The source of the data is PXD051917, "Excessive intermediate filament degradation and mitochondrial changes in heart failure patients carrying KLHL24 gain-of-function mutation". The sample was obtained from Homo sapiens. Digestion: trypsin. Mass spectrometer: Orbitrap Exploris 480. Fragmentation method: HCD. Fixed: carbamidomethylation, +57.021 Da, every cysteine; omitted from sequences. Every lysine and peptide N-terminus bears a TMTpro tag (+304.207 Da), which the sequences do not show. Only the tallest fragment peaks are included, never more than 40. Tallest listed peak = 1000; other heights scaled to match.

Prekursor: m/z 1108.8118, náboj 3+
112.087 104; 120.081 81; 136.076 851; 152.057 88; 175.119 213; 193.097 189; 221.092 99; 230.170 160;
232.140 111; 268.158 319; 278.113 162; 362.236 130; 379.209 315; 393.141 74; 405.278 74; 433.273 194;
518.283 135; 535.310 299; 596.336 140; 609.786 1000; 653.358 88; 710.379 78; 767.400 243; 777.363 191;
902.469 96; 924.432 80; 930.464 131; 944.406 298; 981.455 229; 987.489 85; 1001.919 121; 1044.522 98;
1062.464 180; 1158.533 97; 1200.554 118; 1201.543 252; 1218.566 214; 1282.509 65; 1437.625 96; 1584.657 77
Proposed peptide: GAYGGGYGGYDDYGGYNDGYGFGSDRFGR
Assignment confidence: 0.99
PTMs: only the fixed ones
Calculated mass: 3323.4141 Da
Source protein: Heterogeneous nuclear ribonucleoprotein H2 (HNRNPH2, P55795)
Protein positions: 234-262
Species: Homo sapiens
Precursor neutral mass: 3323.414 Da
Peaks accounted for: 112.087 imm(R-NH3), 120.081 imm(F), 136.076 imm(Y), 175.119 y1, 193.097 internal YG-CO, 221.092 internal YG, 232.140 y2, 268.158 y4(2+), 278.113 internal YN, 362.236 b1, 379.209 y3, 393.141 internal YND, 405.278 a2, 433.273 b2, 518.283 y4-NH3, 535.310 y4, 596.336 b3, 609.786 y11(2+), 653.358 b4, 710.379 b5, 767.400 b6, 777.363 y7-NH3, 902.469 a7, 924.432 y8-NH3, 930.464 b7, 944.406 y17(2+), 981.455 y9-NH3, 987.489 b8, 1001.919 y18(2+), 1200.554 y11-H2O, 1201.543 y11-NH3, 1218.566 y11, 1437.625 b12